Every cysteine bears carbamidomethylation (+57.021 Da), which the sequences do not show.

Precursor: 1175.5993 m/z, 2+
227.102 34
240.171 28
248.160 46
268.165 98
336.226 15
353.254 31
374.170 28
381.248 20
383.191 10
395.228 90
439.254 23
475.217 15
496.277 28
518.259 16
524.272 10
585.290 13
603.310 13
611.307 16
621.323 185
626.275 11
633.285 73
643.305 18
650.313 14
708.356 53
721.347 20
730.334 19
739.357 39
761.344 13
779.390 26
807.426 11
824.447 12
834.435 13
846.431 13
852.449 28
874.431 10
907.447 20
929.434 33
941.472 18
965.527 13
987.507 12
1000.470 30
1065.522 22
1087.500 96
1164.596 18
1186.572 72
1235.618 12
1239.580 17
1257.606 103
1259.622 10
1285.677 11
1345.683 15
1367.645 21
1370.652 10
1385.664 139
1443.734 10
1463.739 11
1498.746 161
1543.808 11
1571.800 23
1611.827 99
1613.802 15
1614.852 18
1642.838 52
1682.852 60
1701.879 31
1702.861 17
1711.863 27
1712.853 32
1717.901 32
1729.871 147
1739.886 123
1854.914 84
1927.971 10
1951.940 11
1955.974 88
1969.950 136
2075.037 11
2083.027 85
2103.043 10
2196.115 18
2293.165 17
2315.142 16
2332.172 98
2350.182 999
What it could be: unknown
Neutral mass: 2349.184 Da

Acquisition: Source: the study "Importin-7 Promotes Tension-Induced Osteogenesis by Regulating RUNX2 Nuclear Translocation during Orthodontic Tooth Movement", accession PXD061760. Sample: Rattus norvegicus. The sample: material: bone marrow mesenchymal stem cells (lysate); pull-down: IgG control; extract: immunoprecipitate. The digestion used trypsin. The data come from Q Exactive. Fragments with a clear isotope pattern were recalculated as singly charged ions.